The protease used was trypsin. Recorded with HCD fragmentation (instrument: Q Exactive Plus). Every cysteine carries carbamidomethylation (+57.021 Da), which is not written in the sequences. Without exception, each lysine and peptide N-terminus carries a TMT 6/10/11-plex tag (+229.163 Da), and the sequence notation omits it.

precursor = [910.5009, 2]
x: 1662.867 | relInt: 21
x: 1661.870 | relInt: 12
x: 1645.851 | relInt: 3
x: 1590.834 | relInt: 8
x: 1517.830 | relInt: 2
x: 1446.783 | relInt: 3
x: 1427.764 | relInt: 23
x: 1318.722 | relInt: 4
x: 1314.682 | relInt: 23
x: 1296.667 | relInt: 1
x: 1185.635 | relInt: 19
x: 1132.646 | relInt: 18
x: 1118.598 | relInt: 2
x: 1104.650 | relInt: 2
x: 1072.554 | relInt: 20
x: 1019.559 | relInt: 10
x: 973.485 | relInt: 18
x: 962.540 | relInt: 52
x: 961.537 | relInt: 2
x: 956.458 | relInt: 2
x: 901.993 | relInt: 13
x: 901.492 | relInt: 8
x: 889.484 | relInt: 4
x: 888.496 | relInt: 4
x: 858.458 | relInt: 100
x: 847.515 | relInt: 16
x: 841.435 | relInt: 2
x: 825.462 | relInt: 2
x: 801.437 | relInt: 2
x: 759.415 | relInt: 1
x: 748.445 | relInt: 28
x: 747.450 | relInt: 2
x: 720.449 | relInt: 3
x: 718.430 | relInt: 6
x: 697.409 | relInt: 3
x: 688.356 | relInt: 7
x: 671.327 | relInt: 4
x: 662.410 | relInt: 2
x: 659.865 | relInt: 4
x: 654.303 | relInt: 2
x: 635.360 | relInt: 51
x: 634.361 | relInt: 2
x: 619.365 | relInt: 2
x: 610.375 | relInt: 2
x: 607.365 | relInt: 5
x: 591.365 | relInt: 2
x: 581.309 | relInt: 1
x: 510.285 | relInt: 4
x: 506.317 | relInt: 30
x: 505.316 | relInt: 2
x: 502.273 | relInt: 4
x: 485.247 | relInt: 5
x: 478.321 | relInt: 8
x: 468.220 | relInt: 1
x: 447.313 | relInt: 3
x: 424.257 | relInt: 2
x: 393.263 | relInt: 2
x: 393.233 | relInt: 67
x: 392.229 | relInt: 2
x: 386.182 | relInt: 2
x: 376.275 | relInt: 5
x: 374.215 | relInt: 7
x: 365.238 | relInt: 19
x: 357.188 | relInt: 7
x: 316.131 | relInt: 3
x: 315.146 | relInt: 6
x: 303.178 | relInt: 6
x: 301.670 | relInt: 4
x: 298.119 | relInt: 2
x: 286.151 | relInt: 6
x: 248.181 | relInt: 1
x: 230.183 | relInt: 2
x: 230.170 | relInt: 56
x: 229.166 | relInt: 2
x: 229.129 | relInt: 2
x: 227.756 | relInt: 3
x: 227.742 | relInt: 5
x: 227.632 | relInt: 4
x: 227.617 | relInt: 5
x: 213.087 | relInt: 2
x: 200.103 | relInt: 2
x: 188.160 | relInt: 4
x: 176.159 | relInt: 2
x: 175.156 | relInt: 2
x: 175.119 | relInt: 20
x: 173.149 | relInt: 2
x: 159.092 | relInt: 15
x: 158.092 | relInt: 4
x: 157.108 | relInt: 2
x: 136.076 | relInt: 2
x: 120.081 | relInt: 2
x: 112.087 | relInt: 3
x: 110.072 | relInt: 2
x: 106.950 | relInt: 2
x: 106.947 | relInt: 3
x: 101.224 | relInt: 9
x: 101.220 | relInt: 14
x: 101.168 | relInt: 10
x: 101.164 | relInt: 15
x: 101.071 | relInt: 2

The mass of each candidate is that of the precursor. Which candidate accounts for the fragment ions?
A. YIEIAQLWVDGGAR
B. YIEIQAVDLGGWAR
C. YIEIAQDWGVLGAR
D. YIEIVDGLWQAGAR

YIEIVDGLWQAGAR, candidate D.

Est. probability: 99%
Labelled peaks: 101.071 -> immonium Q, 112.087 -> immonium R-NH3, 136.076 -> immonium Y, 157.108 -> y1-H2O+, 158.092 -> y1-NH3+, 159.092 -> immonium W, 175.119 -> y1+, 200.103 -> int QA, 229.129 -> y2-NH3+, 230.170 -> intact tag, 286.151 -> y3-NH3+, 303.178 -> y3+, 315.146 -> int WQ, 357.188 -> y4-NH3+, 365.238 -> a1+, 374.215 -> y4+, 386.182 -> int WQA, 393.233 -> b1+, 478.321 -> a2+, 485.247 -> y5-NH3+, 502.273 -> y5+, 506.317 -> b2+, 607.365 -> a3+, 635.360 -> b3+, 671.327 -> y6-NH3+, 688.356 -> y6+, 720.449 -> a4+, 748.445 -> b4+, 801.437 -> y7+, 841.435 -> y8-NH3+, 847.515 -> b5+, 858.458 -> y8+, 901.492 -> parent-H2O++, 901.993 -> parent-NH3++, 956.458 -> y9-NH3+, 962.540 -> b6+, 973.485 -> y9+, 1019.559 -> b7+, 1072.554 -> y10+, 1104.650 -> a8+, 1132.646 -> b8+, 1185.635 -> y11+, 1296.667 -> y12-H2O+, 1314.682 -> y12+, 1318.722 -> b9+, 1427.764 -> y13+, 1446.783 -> b10+, 1517.830 -> b11+